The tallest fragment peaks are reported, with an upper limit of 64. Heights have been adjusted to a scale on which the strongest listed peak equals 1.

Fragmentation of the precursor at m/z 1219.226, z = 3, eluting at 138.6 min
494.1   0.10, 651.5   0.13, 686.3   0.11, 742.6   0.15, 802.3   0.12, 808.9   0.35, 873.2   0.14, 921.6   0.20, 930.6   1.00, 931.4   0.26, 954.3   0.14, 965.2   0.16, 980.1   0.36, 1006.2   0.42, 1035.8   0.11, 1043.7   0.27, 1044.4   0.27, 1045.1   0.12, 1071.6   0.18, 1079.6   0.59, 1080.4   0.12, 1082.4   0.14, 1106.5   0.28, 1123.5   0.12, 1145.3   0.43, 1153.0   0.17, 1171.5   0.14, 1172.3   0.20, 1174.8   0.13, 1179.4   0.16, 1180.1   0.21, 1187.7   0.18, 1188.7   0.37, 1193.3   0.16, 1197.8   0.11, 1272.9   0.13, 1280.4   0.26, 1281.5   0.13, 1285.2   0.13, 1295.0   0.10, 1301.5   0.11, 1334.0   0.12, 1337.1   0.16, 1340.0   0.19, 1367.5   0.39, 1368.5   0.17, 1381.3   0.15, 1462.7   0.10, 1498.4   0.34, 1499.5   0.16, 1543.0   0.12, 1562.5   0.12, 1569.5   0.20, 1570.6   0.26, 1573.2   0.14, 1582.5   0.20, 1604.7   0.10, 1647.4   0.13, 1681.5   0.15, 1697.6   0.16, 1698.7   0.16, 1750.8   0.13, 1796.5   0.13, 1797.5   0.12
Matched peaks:
y4 494.1
y7 965.2
y8 1193.3
y9 1280.4
y10 1367.5
y11 1498.4
y12 1569.5
y14 1796.5
b7 1301.5
b7 2+ 651.5
b10 2+ 808.9
b11 2+ 873.2
b13 2+ 980.1
b14 2+ 1044.4
b15 2+ 1079.6
b16 2+ 1145.3
b17 2+ 1188.7
b19-H2O 2+ 1337.1
b4 or b12 2+ 930.6
b23 2+ or y25-H2O 2+ 1647.4
y13 or b24 2+ 1697.6
y9 isotope 1281.5
y10 isotope 1368.5
y11 isotope 1499.5
y14 isotope 1797.5
Proposed sequence: (tmt)-DVK(tmt)EELESINEDVQAMSSC(nem)C(nem)QDMTSR (99%)
Modified residues: a TMT 6/10/11-plex tag on the N-terminus, a TMT 6/10/11-plex tag on K3, N-ethylmaleimide on C19 and N-ethylmaleimide on C20
Chemical formula: C143[13C]8H245N37[15N]2O57S4
From protein: Conserved oligomeric Golgi complex subunit 6 (Cog6, Q8R3I3)
Organism: Mus musculus

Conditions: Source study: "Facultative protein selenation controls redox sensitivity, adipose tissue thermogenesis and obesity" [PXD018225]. The sample originates from Mus musculus. For digestion, trypsin was used. Setup: LTQ Orbitrap Velos, CID. Expect fragment mass errors of up to 0.5 m/z.